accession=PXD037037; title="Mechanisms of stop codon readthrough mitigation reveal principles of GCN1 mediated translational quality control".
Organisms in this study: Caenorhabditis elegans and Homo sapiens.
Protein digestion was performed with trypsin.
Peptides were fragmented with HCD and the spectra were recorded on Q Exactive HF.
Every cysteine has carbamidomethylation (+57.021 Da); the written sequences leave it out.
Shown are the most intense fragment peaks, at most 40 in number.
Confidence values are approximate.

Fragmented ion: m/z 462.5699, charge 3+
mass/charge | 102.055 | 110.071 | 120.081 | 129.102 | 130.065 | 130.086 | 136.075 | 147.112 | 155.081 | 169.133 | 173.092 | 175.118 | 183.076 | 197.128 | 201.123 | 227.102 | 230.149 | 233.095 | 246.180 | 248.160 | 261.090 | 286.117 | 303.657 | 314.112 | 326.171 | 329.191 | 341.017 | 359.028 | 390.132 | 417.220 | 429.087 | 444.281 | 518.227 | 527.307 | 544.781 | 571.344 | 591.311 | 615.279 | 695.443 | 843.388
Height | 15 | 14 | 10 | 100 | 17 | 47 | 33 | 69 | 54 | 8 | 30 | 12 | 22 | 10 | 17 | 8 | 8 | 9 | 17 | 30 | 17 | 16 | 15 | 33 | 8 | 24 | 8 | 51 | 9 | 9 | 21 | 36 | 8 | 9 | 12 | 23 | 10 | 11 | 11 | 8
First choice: EAPPM[Dioxidation]EKPEVVK
P(correct): 40%
Neutral mass: 1384.688 Da
Annotation: 147.112 [y1], 246.180 [y2], 571.344 [y5], 544.781 [y9++], 129.102 [y1-H2O], 130.086 [y1-NH3], 183.076 [b2-H2O], 102.055 [a1], 173.092 [a2], 326.171 [int. PEV], 390.132 [int. PM[Dioxidation]E], 518.227 [int. PM[Dioxidation]EK], 615.279 [int. PPM[Dioxidation]EK]